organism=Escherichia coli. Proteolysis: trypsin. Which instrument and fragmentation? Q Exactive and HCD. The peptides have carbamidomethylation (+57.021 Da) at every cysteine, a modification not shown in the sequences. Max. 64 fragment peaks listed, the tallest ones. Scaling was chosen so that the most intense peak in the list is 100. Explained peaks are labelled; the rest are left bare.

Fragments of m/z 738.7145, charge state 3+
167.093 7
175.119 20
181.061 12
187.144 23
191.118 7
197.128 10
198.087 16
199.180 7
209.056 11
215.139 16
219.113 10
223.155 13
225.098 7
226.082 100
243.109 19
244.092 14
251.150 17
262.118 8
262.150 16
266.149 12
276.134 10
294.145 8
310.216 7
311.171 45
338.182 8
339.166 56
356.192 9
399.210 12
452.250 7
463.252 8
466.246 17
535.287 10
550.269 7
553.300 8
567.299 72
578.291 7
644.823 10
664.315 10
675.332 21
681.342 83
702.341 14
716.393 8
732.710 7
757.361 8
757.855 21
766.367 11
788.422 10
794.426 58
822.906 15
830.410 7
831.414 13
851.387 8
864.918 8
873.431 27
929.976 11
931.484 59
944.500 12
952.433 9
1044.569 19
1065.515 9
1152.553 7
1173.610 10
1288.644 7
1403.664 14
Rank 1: no confident match
Observed mass: 2213.122 Da